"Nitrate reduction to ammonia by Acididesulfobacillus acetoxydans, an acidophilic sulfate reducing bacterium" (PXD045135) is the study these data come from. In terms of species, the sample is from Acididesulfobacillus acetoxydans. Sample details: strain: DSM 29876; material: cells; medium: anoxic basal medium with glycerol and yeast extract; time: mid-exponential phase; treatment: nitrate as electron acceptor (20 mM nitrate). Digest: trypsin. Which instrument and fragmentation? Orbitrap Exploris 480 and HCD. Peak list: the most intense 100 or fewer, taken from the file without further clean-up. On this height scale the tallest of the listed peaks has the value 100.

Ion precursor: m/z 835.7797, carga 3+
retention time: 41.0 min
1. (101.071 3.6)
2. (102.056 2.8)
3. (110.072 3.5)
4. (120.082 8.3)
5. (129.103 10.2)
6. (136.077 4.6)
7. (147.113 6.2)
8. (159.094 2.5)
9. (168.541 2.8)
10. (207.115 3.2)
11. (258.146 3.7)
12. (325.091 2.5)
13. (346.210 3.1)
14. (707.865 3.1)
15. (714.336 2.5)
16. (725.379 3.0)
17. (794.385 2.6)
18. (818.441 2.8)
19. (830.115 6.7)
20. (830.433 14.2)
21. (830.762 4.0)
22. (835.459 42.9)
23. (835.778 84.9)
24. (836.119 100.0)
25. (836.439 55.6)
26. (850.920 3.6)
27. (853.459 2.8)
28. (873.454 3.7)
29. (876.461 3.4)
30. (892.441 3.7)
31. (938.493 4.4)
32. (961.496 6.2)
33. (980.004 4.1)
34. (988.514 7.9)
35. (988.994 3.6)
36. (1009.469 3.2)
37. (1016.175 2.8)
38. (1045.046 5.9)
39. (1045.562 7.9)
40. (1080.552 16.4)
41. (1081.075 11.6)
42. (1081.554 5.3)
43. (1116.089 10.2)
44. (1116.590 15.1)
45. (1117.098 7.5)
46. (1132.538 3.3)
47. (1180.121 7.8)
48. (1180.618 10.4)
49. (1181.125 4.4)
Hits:
* AYAEEPVRNRVEAFLETLAAQK [90%]
Mods: none
Chemical formula: C111H177N31O35
Share of listed intensity explained: 62%
Bond coverage: 7 of 21
Source protein: Benzoyl-CoA reductase subunit B (DEACI_1856, A0A8S0VWT2)
Location: 388-409
Measured neutral mass: 2504.317 Da
Residues the ladder does not order: A1-E12, A13-L15, E16-T17
Matched peaks:
836.119	parent^3 13C
835.778	parent^3
1080.552	b19^2
1116.590	b20^2 13C
1180.618	b21^2 13C
129.103	y1-18
1116.089	b20^2
120.082	Imm-F
988.514	b17^2
1180.121	b21^2
1117.098	b20^2 13C2
830.115	parent-17^3
147.113	y1
1045.046	b18^2
136.077	Imm-Y
1181.125	b21^2 13C2
980.004	b17-17^2
873.454	b15^2
258.146	y2-17
101.071	Imm-Q
207.115	a2
707.865	b12^2
346.210	y3
102.056	Imm-E